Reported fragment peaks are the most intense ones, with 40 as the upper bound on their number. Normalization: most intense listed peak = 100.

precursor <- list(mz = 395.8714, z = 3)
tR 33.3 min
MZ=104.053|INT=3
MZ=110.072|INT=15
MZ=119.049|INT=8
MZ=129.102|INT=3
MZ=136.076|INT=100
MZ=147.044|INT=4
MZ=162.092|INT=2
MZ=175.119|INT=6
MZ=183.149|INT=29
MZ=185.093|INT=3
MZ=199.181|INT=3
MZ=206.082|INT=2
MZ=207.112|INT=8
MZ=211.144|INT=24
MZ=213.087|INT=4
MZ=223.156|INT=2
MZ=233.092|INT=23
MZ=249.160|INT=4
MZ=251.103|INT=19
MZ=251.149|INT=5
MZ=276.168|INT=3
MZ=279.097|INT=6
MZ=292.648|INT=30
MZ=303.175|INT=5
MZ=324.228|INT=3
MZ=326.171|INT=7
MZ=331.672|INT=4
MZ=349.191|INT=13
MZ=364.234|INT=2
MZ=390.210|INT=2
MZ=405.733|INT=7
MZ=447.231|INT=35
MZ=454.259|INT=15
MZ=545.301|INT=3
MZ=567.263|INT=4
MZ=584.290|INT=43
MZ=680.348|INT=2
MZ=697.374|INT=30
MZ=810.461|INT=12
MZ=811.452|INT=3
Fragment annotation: immonium H = 110.072; immonium Y = 136.076; y1 = 175.119; int(PL-CO) = 183.149; int(DP-CO) = 185.093; int(PL) = 211.144; int(DP) = 213.087; int(LH-CO) = 223.156; a2 = 251.103; int(LH) = 251.149; y2 = 276.168; b2 = 279.097; y5^2 = 292.648; y8^3 = 303.175; int(PLL) = 324.228; int(DPL) = 326.171; y6^2 = 349.191; int(LLH) = 364.234; y3 = 390.210; y7^2 = 405.733; y4 = 447.231; y8^2 = 454.259; y5-NH3 = 567.263; y5 = 584.290; y6-NH3 = 680.348; y6 = 697.374; y7 = 810.461
Best match: YDPLLHGNTR
Match confidence: confident
PTMs: none; Precursor error: -1.2 ppm; Share of listed intensity explained: 86%; Bond coverage: 8 of 9; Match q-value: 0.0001; Observed mass: 1184.592 Da; Order taken from the database: Y1-D2

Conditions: Digested with trypsin. Instrument and fragmentation method: Q Exactive, HCD.